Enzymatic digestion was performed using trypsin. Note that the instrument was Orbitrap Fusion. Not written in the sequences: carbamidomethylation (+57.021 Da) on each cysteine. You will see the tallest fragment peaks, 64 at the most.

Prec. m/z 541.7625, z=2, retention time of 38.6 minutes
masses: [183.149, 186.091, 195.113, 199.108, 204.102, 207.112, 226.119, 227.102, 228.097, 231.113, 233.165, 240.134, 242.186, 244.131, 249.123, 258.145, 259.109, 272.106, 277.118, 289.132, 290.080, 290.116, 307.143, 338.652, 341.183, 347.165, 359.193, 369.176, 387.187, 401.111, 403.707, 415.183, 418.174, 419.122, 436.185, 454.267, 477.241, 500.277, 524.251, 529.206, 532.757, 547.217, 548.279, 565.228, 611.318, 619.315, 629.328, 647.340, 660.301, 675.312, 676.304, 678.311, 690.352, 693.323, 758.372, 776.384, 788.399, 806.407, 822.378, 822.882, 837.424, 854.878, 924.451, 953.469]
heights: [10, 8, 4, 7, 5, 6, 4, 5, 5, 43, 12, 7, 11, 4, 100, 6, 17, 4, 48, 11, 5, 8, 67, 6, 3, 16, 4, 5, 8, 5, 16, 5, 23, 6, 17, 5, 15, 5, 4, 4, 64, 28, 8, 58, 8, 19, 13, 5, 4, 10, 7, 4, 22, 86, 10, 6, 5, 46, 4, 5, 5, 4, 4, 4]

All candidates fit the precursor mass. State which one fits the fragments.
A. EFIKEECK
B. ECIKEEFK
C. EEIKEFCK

A, sequence EFIKEECK.

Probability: 99%
Explained peaks: 240.134 = internal-KE-H2O | 242.186 = internal-IK | 249.123 = a2 | 258.145 = internal-KE | 259.109 = b2-H2O | 277.118 = b2 | 289.132 = y2-H2O | 290.080 = internal-EC | 290.116 = y2-NH3 | 307.143 = y2 | 338.652 = y5-NH3++ | 347.165 = y5++ | 369.176 = internal-KEE-H2O | 387.187 = internal-KEE | 401.111 = internal-EEC-H2O | 403.707 = y6++ | 418.174 = y3-H2O | 419.122 = internal-EEC | 436.185 = y3 | 477.241 = y7++ | 532.757 = precursor-H2O++ | 547.217 = y4-H2O | 565.228 = y4 | 629.328 = b5-H2O | 647.340 = b5 | 675.312 = y5-H2O | 693.323 = y5 | 758.372 = b6-H2O | 776.384 = b6 | 788.399 = y6-H2O | 806.407 = y6 | 953.469 = y7